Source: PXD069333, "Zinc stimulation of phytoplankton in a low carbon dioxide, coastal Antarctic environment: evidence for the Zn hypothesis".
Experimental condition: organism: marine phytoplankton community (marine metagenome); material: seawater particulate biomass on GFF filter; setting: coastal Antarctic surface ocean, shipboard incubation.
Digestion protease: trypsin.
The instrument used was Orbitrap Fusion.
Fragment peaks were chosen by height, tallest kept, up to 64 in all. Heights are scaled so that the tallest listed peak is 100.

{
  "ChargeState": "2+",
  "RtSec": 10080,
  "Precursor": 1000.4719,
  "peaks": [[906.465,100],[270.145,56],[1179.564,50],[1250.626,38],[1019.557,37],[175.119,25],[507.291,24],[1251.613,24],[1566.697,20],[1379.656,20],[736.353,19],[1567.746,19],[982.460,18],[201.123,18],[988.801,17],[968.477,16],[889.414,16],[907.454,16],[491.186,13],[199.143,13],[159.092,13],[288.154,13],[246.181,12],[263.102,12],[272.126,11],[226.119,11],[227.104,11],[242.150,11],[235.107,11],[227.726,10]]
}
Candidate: SSIFDAEAC[Carbamidomethyl]IGLNDNFVK 0.99
Elemental formula: C87H134N22O30S
Error: -3.2 ppm
Bond coverage: 9 of 17
Precursor neutral mass: 1998.929 Da
Order not shown by the fragments: S1-I3, F4-A6, G11-L12, N13-D14, N15-F16, V17-K18
Fragment matches:
246.181  y2
507.291  y4
736.353  y6
906.465  y8
1019.557  y9
1179.564  y10
1250.626  y11
1379.656  y12
288.154  b3
270.145  b3-H2O
201.123  int. SI
235.107  int. FD-CO
263.102  int. FD
272.126  int. AEA
491.186  int. NDNF